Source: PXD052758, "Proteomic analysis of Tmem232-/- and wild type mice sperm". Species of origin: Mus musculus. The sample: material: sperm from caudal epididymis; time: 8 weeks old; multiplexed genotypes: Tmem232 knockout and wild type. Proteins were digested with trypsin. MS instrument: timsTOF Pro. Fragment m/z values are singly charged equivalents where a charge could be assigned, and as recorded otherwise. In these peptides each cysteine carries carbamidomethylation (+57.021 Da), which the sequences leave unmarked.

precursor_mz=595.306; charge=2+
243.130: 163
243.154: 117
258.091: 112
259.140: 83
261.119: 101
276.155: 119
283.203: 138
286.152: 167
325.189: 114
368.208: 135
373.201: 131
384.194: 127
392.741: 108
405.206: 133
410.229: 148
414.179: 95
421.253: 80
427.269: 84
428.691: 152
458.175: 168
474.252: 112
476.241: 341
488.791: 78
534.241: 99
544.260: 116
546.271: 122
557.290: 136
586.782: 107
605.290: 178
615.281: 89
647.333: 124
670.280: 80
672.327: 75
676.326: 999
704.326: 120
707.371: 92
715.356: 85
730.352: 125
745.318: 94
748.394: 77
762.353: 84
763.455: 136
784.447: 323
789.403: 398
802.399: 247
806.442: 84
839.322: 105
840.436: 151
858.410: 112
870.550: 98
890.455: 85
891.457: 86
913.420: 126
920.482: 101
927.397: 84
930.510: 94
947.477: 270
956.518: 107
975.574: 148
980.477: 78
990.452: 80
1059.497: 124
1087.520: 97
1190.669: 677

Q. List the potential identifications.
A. LEGTLAETEAR - 99%

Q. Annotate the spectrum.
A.
  476.241 y4
  605.290 y5
  676.326 y6
  789.403 y7
  890.455 y8
  947.477 y9
  474.252 y9^2
  243.130 b2
  1059.497 y10-NH3
  586.782 p-NH3^2
  891.457 y8 M+1

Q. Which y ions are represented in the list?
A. y4, y5, y6, y7, y8 and y9.

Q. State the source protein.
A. Keratin, type I cytoskeletal 19 (Krt19, P19001), residues 323 to 333.

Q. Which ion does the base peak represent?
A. You are looking at y6 at m/z 676.326, which corresponds to the last 6 residues (AETEAR), charge 1+.